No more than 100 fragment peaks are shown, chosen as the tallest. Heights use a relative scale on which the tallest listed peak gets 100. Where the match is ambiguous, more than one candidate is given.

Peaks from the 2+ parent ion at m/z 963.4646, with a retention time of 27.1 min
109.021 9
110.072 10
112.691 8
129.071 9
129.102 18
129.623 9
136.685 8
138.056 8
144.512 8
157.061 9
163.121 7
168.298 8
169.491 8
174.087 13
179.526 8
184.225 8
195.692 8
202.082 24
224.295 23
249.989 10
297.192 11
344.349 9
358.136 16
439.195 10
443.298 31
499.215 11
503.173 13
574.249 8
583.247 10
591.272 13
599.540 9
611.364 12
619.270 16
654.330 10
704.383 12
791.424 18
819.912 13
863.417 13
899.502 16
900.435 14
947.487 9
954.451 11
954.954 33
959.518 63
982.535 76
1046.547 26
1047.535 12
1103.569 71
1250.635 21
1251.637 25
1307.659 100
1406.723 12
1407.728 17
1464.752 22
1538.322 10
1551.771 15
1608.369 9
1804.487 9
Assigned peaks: 443.298 y4 | 704.383 y7 +SSS | 791.424 y8 +S | 959.518 y10 +PA | 1046.547 y11 +S | 1103.569 y12 +G | 1250.635 y13 +F | 1307.659 y14 +G | 654.330 y14(2+) | 1406.723 y15 +V | 202.082 b2 +NS | 619.270 b7 | 129.102 y1-H2O | 358.136 b4-H2O | 503.173 b6-NH3 | 174.087 a2 | 591.272 a7 | 954.451 precursor-H2O(2+) | 954.954 precursor-NH3(2+) | 297.192 internal-PAK | 1251.637 y13 isotope | 1407.728 y15 isotope
Rank 1: NSSSSGVGFGSPASSSSPAKK (prob. 99%)
PTMs: none; Matched intensity: 57%; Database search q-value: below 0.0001; Stretches of unproven order: N1-S2, S3-G6, P12-A13, P18-K21

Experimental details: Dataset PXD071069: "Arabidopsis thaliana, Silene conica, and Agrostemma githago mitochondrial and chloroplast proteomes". Sample details: organism: Arabidopsis thaliana; strain: Col-0; material: purified chloroplasts from rosette leaves; time: about 9 weeks after sowing; medium: potting mix, short day (10 h light); extract: PreOmics iST lysis, S-trap tryptic digest. Enzyme used for proteolysis: trypsin. Instrument = Q Exactive HF; fragmentation = HCD.